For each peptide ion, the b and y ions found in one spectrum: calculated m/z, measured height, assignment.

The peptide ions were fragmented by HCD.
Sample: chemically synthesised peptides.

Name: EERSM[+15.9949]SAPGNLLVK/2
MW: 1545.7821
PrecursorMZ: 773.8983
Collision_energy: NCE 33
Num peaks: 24
147.113 49 y1
246.181 61 y2
259.092 2 b2
359.265 22 y3
404.169 4 b7++
415.194 4 b3
472.349 7 y4
538.227 47 b10++
586.392 1 y5
594.769 100 b11++
644.856 5 y12++
649.261 3 b5
651.311 10 b12++
709.377 15 y13++
736.293 6 b6
740.466 24 y7
807.330 65 b7
811.504 6 y8
898.536 2 y9
961.404 8 b9
1075.447 41 b10
1188.531 36 b11
1301.615 30 b12
1400.684 12 b13

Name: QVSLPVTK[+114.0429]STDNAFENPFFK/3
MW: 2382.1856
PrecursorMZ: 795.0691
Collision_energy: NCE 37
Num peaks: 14
147.113 19 y1
228.134 30 b2
294.181 47 y2
315.166 19 b3
441.250 13 y3
538.302 100 y4
652.345 33 y5
781.388 22 y6
928.456 32 y7
999.493 20 y8
1113.536 13 y9
1228.563 10 y10
1329.611 15 y11
1416.643 28 y12

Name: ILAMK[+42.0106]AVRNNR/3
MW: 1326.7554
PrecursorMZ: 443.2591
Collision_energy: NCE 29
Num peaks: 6
175.119 2 y1
227.175 4 b2
450.262 3 y7++
515.782 10 y8++
551.301 100 y9++
607.843 46 y10++

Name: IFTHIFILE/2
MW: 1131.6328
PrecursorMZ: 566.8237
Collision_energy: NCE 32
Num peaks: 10
148.060 69 y1
261.145 44 y2
306.679 2 b5++
380.213 6 b6++
499.266 41 b4
612.350 53 b5
759.419 100 b6
771.440 2 y6
872.503 69 b7
985.587 4 b8

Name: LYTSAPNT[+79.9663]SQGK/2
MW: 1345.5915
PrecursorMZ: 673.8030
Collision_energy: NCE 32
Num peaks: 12
147.113 10 y1
204.134 9 y2
277.155 48 b2
332.193 9 y3
378.202 13 b3
406.171 32 y7++
419.225 20 y4
441.689 7 y8++
811.335 100 y7
882.372 27 y8
969.404 30 y9
1070.451 46 y10

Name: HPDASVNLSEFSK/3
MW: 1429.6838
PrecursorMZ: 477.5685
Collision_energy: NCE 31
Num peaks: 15
147.113 28 y1
234.145 40 y2
235.119 31 b2
299.148 4 y5++
350.146 3 b3
381.213 38 y3
421.183 19 b4
508.215 85 b5
510.256 29 y4
597.288 100 y5
607.283 34 b6
710.372 31 y6
721.326 54 b7
824.415 26 y7
834.410 6 b8

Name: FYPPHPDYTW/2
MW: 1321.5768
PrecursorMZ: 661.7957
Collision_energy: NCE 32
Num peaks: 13
205.097 29 y1
306.145 12 y2
311.139 12 b2
469.208 2 y3
506.730 2 y8++
642.303 2 b5
681.288 17 y5
818.347 16 y6
915.400 10 y7
1012.452 100 y8
1017.446 2 b8
1118.494 3 b9
1175.516 2 y9

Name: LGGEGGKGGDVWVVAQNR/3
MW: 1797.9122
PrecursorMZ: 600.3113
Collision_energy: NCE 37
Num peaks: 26
171.113 10 b2
175.119 9 y1
228.134 4 b3
289.162 5 y2
357.177 3 b4
414.696 2 b10++
417.220 14 y3
471.220 7 b6
488.258 63 y4
557.270 5 b12++
587.326 100 y5
599.315 6 b7
606.804 2 b13++
656.336 2 b8
664.857 1 y12++
686.394 48 y6
713.358 2 b9
828.385 13 b10
843.421 3 y17++
872.474 13 y7
927.453 24 b11
971.542 3 y8
1113.532 9 b12
1143.591 2 y10
1200.612 7 y11
1212.601 1 b13

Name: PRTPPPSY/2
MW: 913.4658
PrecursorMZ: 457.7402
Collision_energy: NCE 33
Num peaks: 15
182.081 81 y1
226.634 41 b4++
254.161 31 b2
269.113 9 y2
275.161 100 b5++
323.687 47 b6++
355.209 53 b3
366.166 28 y3
367.203 16 b7++
452.262 28 b4
463.219 31 y4
549.314 28 b5
560.271 6 y5
733.399 44 b7
817.420 3 y7

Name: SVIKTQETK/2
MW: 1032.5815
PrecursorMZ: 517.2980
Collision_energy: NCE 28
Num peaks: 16
147.113 16 y1
187.108 100 b2
248.160 27 y2
300.192 7 b3
367.706 7 y6++
377.203 3 y3
424.248 46 y7++
473.782 6 y8++
505.262 6 y4
529.334 3 b5
606.309 34 y5
657.393 4 b6
734.404 47 y6
786.436 15 b7
847.488 48 y7
887.483 4 b8

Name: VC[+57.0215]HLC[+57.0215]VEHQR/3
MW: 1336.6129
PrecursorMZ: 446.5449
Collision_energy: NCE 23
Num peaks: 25
175.119 2 y1
220.622 4 y3++
260.106 18 b2
285.143 1 y4++
303.178 3 y2
334.677 1 y5++
335.644 3 b5++
385.178 1 b6++
397.165 5 b3
414.693 6 y6++
440.236 11 y3
449.699 2 b7++
471.235 16 y7++
510.249 2 b4
518.229 2 b8++
539.764 100 y8++
569.279 5 y4
582.258 1 b9++
619.779 40 y9++
668.347 3 y5
670.280 4 b5
769.348 2 b6
828.378 5 y6
898.391 1 b7
941.462 2 y7

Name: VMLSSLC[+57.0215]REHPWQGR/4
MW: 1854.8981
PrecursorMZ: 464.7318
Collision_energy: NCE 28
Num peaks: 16
175.119 2 y1
231.116 10 b2
322.169 36 y5++
360.199 5 y3
475.898 5 y11+++
504.909 23 y12+++
533.271 1 y8++
542.604 100 y13+++
546.278 7 y4
586.284 42 y14+++
613.286 5 y9++
643.331 17 y5
669.828 4 y10++
713.344 20 y11++
756.860 53 y12++
813.402 8 y13++